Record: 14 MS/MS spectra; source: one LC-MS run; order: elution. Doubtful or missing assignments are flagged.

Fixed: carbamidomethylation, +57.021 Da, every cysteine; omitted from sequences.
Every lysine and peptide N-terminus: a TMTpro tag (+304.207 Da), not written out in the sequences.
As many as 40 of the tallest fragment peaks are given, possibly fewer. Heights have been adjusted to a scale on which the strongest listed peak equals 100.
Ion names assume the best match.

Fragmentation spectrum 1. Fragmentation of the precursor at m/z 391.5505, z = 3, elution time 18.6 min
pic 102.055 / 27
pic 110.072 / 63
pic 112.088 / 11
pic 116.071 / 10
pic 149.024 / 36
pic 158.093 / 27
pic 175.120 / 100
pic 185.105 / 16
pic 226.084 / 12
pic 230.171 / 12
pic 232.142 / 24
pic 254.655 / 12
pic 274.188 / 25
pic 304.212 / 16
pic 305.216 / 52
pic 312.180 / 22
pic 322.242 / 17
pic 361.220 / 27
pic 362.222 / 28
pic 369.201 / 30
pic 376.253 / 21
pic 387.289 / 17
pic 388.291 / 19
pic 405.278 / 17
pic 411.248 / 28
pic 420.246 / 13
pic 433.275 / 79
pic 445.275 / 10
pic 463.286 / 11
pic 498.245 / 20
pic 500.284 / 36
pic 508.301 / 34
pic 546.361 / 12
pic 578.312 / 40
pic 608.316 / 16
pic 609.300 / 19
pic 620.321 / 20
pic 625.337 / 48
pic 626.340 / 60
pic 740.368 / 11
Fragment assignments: y1 +R at 175.120 | y2 +H at 312.180 | y3 +V at 411.248 | y4 +P at 508.301 | y4(2+) at 254.655 | b1 +A at 376.253 | b2 +S at 463.286 | b3 +D at 578.312 | y1-NH3 at 158.093 | b2-H2O at 445.275 | immonium H at 110.072 | immonium R-NH3 at 112.088 | whole tag at 305.216
First choice: ASDSPVHR
Conf.: very high, 98%
Calculated monoisotopic mass: 1171.6270 Da | Measured neutral mass: 1171.630 Da

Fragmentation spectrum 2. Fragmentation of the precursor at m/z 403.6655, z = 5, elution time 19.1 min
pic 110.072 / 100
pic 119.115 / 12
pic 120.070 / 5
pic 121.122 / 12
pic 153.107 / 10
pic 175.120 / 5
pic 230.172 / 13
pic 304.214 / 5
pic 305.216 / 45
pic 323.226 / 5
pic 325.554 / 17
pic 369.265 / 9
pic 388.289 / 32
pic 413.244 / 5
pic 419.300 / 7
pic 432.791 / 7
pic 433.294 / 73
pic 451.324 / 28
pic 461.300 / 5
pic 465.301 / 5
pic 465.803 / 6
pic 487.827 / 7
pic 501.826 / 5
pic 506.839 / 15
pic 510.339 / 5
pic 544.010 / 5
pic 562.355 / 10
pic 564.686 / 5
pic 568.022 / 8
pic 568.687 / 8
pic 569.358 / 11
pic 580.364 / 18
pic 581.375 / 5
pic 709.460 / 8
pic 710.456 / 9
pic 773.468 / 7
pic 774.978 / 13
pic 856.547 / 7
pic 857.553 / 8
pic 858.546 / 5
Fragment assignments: y1 +K at 451.324 | y2 +E at 580.364 | y3(2+) +K at 506.839 | b1(2+) +K at 369.265 | b3(2+) +AG at 433.294 | b4(2+) +H at 501.826 | y2-H2O at 562.355 | b5-NH3(2+) at 709.460 | immonium H at 110.072 | whole tag at 305.216
First choice: KAGHKEK
Conf.: high, 90%
Calculated monoisotopic mass: 2013.2841 Da | Organism: Mus musculus | Measured neutral mass: 2013.291 Da

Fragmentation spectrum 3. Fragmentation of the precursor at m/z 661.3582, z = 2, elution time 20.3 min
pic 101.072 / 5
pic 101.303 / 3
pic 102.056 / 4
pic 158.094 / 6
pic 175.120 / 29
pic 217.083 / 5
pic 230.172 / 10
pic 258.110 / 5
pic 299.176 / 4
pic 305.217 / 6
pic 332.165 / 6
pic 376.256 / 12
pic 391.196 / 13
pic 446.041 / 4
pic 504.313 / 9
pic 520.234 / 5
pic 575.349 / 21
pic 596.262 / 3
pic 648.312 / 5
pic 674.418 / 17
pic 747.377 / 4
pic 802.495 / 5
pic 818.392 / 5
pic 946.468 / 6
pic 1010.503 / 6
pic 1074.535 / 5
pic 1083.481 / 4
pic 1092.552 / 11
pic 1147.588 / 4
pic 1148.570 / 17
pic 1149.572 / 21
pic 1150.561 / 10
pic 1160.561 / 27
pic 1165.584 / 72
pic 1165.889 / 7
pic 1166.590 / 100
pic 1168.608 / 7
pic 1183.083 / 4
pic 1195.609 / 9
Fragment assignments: y1 +R at 175.120 | y3 +SE at 391.196 | y4 +E at 520.234 | y6 +VQ at 747.377 | y7 +A at 818.392 | y8 +Q at 946.468 | b1 +A at 376.256 | b2 +Q at 504.313 | b3 +A at 575.349 | b4 +V at 674.418 | b8 at 1147.588 | y1-NH3 at 158.094 | internal QAV at 299.176 | immonium Q at 101.072 | immonium E at 102.056 | whole tag at 305.217
First choice: AQAVQESER
Conf.: high, 90%
Calculated monoisotopic mass: 1320.6958 Da | Organism: Mus musculus | Measured neutral mass: 1320.702 Da

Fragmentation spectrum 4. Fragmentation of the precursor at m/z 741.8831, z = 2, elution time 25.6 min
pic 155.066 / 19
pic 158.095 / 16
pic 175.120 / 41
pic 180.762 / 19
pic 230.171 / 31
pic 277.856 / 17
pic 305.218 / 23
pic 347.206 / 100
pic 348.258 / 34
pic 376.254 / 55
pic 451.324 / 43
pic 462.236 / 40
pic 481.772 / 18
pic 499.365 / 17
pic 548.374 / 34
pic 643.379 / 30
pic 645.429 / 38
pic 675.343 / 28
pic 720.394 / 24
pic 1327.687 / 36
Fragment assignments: none made
First choice: no confident match
Measured neutral mass: 1481.752 Da

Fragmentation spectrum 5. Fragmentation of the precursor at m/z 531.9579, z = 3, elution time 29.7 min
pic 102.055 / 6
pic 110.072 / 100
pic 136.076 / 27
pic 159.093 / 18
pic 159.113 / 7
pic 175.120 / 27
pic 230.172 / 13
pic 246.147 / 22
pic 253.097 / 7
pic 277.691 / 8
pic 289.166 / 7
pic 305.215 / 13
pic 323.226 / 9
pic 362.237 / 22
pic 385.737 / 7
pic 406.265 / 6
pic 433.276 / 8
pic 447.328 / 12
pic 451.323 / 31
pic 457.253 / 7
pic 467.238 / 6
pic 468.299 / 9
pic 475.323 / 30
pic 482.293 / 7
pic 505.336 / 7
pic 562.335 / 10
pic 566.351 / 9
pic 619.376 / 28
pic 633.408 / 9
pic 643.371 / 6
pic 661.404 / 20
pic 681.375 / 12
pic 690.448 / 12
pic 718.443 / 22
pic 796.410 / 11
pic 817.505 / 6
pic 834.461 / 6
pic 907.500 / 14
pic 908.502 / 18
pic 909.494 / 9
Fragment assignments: none made
First choice: no reliable match
Measured neutral mass: 1592.852 Da

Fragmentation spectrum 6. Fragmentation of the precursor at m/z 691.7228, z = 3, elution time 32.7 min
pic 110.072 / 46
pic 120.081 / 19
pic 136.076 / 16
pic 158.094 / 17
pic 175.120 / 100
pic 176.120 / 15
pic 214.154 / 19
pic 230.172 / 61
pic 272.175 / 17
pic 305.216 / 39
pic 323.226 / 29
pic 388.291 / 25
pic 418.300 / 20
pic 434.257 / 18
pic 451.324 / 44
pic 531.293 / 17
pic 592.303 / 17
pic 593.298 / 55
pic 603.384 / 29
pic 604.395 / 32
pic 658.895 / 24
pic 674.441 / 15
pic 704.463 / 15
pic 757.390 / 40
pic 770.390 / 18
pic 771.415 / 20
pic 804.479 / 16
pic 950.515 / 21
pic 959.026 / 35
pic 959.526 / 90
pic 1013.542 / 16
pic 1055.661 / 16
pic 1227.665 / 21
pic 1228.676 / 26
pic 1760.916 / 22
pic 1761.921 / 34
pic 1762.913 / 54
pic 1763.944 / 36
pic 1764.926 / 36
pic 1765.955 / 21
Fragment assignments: none made
First choice: unknown
Measured neutral mass: 2072.147 Da

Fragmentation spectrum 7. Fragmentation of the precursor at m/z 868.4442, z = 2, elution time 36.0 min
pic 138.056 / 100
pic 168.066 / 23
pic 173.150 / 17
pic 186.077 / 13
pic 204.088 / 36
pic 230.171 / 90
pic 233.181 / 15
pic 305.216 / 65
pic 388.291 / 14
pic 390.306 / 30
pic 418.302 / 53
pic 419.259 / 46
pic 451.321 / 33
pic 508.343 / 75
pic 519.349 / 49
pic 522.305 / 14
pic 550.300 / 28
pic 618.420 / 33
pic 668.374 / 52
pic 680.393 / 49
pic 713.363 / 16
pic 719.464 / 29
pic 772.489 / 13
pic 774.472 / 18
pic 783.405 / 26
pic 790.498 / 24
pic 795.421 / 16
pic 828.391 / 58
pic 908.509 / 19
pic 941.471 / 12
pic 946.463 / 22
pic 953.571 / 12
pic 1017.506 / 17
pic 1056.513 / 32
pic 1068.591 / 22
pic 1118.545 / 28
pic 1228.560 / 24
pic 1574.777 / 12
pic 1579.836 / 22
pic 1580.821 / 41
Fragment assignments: y1 +K at 451.321 | y2 +G at 508.343 | y3 +C at 668.374 | b1 +N at 419.259 | b7 at 1228.560 | whole tag at 305.216
First choice: NIQCM(ox)TCGK
Conf.: low, 50%
Measured neutral mass: 1734.874 Da

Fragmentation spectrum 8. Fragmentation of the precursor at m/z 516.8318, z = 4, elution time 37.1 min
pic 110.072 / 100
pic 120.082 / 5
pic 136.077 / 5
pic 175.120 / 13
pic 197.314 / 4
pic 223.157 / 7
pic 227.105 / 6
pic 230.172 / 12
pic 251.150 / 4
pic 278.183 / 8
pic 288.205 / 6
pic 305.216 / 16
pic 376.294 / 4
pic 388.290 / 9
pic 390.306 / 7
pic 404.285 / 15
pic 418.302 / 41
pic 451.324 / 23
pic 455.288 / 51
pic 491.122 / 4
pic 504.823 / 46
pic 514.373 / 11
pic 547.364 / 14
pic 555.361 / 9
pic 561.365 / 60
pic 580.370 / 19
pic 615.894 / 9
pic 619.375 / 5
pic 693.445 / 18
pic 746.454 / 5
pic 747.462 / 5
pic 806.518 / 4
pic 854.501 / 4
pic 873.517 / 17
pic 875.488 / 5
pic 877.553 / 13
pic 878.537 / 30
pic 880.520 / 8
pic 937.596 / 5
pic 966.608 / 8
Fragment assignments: y1 +K at 451.324 | y2 +E at 580.370 | y3 +I at 693.445 | y4 +I at 806.518 | b3(2+) +KGD at 455.288 | b4(2+) +V at 504.823 | b5(2+) +L at 561.365 | internal LH-CO at 223.157 | internal LH at 251.150 | immonium H at 110.072 | whole tag at 305.216
First choice: KGDVLHIIEK
Conf.: high, 95%
Calculated monoisotopic mass: 2063.2924 Da | Organism: Mus musculus | Measured neutral mass: 2063.298 Da

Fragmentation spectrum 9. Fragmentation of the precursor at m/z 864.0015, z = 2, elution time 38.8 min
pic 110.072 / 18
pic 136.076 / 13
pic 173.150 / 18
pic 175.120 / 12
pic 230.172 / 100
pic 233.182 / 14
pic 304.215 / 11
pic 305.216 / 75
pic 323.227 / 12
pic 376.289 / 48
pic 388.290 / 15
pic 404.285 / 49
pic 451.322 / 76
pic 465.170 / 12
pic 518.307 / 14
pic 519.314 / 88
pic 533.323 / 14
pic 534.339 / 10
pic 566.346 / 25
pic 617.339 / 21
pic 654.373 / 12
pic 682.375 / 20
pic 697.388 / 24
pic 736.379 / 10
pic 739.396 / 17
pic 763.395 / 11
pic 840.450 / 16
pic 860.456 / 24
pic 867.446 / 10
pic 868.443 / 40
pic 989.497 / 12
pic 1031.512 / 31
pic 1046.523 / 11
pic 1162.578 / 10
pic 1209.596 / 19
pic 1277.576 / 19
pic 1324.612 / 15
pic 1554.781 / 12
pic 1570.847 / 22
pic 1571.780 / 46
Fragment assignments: none made
First choice: unknown
Measured neutral mass: 1725.988 Da
Seems to contain ions of: VDYGEYMDK [z=2] - y1 at 451.322 | b2 at 519.314 | y2 at 566.346 | b3 at 682.375 | y3 at 697.388 | b4 at 739.396 | y4 at 860.456 | y5 at 989.497 | b8 at 1277.576 | y8 at 1324.612

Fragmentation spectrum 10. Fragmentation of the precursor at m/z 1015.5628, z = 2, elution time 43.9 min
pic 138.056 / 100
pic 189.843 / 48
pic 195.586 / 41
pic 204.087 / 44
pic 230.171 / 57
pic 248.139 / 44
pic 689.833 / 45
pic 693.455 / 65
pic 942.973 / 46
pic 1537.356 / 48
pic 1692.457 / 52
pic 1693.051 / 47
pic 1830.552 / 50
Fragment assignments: none made
First choice: unidentified
Measured neutral mass: 2029.111 Da

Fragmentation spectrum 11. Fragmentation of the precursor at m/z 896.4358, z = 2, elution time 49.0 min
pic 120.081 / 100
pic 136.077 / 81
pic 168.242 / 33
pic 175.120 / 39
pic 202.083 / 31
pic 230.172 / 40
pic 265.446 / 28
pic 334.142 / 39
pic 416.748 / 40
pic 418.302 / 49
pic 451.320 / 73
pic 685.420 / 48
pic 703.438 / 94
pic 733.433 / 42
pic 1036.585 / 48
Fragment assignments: none made
First choice: unidentified
Measured neutral mass: 1790.857 Da

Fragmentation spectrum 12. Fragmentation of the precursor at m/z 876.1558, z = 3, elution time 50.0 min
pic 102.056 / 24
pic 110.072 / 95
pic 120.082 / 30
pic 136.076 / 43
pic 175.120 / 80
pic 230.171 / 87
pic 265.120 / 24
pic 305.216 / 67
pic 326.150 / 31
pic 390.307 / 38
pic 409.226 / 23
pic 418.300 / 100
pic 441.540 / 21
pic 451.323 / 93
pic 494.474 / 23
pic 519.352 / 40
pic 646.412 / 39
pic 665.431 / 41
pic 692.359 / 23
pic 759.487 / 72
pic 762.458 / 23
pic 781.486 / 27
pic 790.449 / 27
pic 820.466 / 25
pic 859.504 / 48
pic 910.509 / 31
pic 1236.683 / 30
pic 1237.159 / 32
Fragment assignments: y1 +R at 175.120 | y3 +YA at 409.226 | y7 at 820.466 | b1 +L at 418.300 | b2 +T at 519.352 | b4 +YV at 781.486 | b5 +E at 910.509 | a1 at 390.307 | immonium E at 102.056 | immonium Y at 136.076 | whole tag at 305.216
First choice: LTYVEGDYKEALNIYAR
Conf.: high, 85%
Calculated monoisotopic mass: 2625.4299 Da | Organism: Mus musculus | Measured neutral mass: 2625.446 Da

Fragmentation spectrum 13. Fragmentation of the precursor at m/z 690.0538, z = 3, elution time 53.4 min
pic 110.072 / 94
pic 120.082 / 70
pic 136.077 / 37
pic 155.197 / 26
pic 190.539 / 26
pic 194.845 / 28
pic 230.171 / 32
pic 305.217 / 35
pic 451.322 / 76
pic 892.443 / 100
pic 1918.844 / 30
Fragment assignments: none made
First choice: no confident match
Measured neutral mass: 2067.140 Da

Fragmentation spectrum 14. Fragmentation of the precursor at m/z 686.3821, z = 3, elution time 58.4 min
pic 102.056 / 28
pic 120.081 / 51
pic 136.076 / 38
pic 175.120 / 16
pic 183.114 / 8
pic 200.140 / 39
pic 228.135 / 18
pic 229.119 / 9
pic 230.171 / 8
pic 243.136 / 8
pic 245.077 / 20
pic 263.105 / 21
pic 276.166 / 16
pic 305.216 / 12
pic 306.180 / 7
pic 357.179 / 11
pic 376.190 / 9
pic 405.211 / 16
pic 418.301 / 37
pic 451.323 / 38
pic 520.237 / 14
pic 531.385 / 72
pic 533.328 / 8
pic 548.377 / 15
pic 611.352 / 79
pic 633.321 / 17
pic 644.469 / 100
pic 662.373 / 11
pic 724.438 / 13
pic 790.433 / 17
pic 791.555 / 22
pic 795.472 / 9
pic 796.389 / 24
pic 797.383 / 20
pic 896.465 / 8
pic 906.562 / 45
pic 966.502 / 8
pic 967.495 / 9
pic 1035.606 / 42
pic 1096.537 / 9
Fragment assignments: none made
First choice: not identified
Measured neutral mass: 2056.124 Da

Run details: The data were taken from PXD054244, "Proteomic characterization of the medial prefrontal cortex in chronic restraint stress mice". Source organism: Mus musculus. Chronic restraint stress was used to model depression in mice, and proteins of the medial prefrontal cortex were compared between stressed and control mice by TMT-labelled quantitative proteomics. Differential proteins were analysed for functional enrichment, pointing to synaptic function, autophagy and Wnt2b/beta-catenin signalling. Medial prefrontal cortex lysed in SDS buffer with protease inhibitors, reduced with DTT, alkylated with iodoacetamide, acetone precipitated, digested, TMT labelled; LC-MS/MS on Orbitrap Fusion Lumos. Recorded for this sample: material: medial prefrontal cortex. Enzymatic digestion was performed using trypsin. Acquired on Orbitrap Fusion Lumos.